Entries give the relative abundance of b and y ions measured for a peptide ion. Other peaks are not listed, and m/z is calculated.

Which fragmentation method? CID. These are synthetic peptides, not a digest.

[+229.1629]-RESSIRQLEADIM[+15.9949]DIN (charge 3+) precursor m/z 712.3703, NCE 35
479.785	3	b6++
543.815	6	b7++
600.357	3	b8++
621.291	6	y5
664.878	11	b9++
700.396	6	b10++
757.910	97	b11++
814.452	14	b12++
887.970	29	b13++
936.398	9	y8
945.483	100	b14++
1002.025	46	b15++

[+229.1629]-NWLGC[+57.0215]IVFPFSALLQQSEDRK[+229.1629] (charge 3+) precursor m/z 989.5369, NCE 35
324.206	4	y3++
344.213	21	b1
376.276	14	y1
496.272	1	y6++
530.292	30	b2
532.377	36	y2
560.301	10	y7++
616.843	10	y8++
643.377	30	b3
647.404	12	y3
673.385	6	y9++
700.398	17	b4
708.904	13	y10++
752.420	4	y11++
776.446	5	y4
860.429	17	b5
863.478	10	y5
874.481	53	y13++
948.015	52	y14++
973.513	44	b6
997.549	18	y15++
1054.091	14	y16++
1072.581	58	b7
1119.596	16	y7
1134.106	17	y17++
1162.617	58	y18++
1219.650	100	b8
1232.680	13	y8
1296.167	6	b20++
1312.199	12	y20++
1345.764	4	y9
1416.801	4	y10
1463.771	5	b10
1503.833	6	y11
1550.803	4	b11
1621.840	4	b12
1650.901	3	y12
1734.924	3	b13
1747.954	14	y13
1848.008	5	b14

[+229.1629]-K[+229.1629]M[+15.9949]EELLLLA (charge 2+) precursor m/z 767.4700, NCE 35
496.778	7	b4++
553.320	14	b5++
587.428	1	b1
609.862	53	b6++
666.404	100	b7++
722.946	54	b8++
1105.633	1	b5
1218.717	3	b6
1331.801	1	b7

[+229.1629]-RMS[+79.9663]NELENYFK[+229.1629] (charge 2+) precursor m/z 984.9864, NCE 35
376.276	19	y1
386.271	4	b1
517.312	2	b2
523.344	5	y2
585.265	2	b7++
586.313	12	y7++
642.286	2	b8++
643.335	2	y8++
684.310	3	b3
686.407	6	y3
723.818	1	b9++
726.834	1	y9++
792.354	1	y10++
797.352	59	b10++
798.353	7	b4
800.450	15	y4
927.396	100	b5
929.493	18	y5
1040.480	3	b6
1042.577	9	y6
1169.522	6	b7
1171.620	3	y7
1283.565	2	b8
1285.663	10	y8
1446.629	2	b9
1452.661	2	y9
1593.697	4	b10

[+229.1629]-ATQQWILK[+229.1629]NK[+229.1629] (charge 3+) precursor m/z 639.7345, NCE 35
301.207	11	b1
376.276	20	y1
402.255	9	b2
424.292	17	y3++
480.834	34	y4++
490.319	37	y2
530.314	14	b3
537.376	29	y5++
658.372	34	b4
694.445	14	y7++
714.442	54	b8++
758.474	17	y8++
771.464	37	b9++
808.998	46	y9++
844.451	100	b5
847.577	23	y3
957.536	17	b6
960.661	29	y4
1070.620	11	b7
1073.745	9	y5

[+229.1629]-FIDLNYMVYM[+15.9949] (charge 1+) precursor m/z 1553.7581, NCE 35
490.323	2	b2
605.350	19	b3
718.434	8	b4
832.477	18	b5
995.540	34	b6
1126.580	56	b7
1225.649	100	b8
1388.712	63	b9

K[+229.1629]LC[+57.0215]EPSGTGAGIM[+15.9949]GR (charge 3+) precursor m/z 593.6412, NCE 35
175.119	1	y1
232.140	4	y2
236.178	1	b2++
316.194	11	b3++
339.174	2	y7++
379.176	18	y3
380.715	16	b4++
389.697	3	y8++
418.208	2	y9++
429.241	7	b5++
461.724	1	y10++
471.349	26	b2
472.757	15	b6++
492.260	16	y4
501.268	72	b7++
510.251	100	y11++
549.281	32	y5
551.792	32	b8++
574.772	14	y12++
580.303	13	b9++
615.821	40	b10++
620.318	12	y6
631.380	12	b3
644.332	14	b11++
654.787	6	y13++
677.340	26	y7
700.874	23	b12++
711.329	3	y14++
760.422	69	b4
774.392	13	b13++
778.388	7	y8
802.902	3	b14++
835.409	8	y9
922.441	3	y10
944.507	2	b6
1001.529	16	b7
1019.494	16	y11
1148.536	1	y12

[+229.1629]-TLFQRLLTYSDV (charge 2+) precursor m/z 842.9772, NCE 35
331.218	3	b1
444.302	3	b2
494.811	2	b6++
551.353	5	b7++
584.256	2	y5
591.370	3	b3
601.877	4	b8++
621.330	1	y10++
677.872	3	y11++
683.408	13	b9++
697.340	2	y6
719.429	3	b4
726.924	5	b10++
784.438	100	b11++
810.424	3	y7
875.530	2	b5
966.525	2	y8
988.614	1	b6
1094.584	1	y9
1101.698	5	b7
1202.746	3	b8
1241.652	4	y10
1354.737	2	y11
1365.809	1	b9

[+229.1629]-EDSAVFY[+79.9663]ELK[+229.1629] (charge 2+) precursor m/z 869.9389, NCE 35
359.213	13	b1
376.276	82	y1
474.240	78	b2
489.360	100	y2
561.272	19	b3
618.402	13	y3
632.309	35	b4
633.323	14	y8++
731.377	40	b5
861.432	91	y4
878.446	10	b6
1008.500	34	y5
1107.569	27	y6
1121.475	6	b7
1178.606	10	y7
1250.518	15	b8
1265.638	54	y8
1363.602	22	b9
1380.665	9	y9

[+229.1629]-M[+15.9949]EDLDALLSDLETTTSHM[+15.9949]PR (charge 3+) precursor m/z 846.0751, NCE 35
272.172	17	y2
377.206	17	b1
419.207	33	y3
473.724	25	y8++
506.248	8	b2
556.266	33	y4
594.788	8	y10++
621.275	25	b3
643.298	42	y5
695.817	17	y12++
734.359	42	b4
744.346	42	y6
752.359	25	y13++
849.386	8	b5
920.423	100	b6
946.441	83	y8
958.475	17	y17++
1015.989	8	y18++
1033.507	100	b7
1059.509	17	b17++
1075.484	50	y9
1080.510	8	y19++
1133.027	33	b18++
1146.591	50	b8
1188.568	17	y10
1233.623	8	b9
1303.595	17	y11
1348.650	25	b10
1390.627	25	y12
1461.734	17	b11

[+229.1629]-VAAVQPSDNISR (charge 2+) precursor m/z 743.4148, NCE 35
262.151	1	y2
329.239	35	b1
375.235	2	y3
400.276	33	b2
471.313	59	b3
489.278	100	y4
543.781	1	y10++
570.381	54	b4
604.305	4	y5
691.337	3	y6
698.440	98	b5
788.390	73	y7
882.525	4	b7
916.448	27	y8
997.552	69	b8
1015.517	32	y9
1086.554	31	y10
1111.594	7	b9
1157.591	71	y11
1224.679	5	b10
1311.711	7	b11

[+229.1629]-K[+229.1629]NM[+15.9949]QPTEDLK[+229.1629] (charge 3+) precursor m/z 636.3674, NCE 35
376.276	14	y1
466.269	14	y6++
488.786	43	b4++
489.360	86	y2
587.428	14	b1
603.815	86	y8++
604.387	100	y3
709.871	86	b8++
733.429	14	y4
931.530	43	y6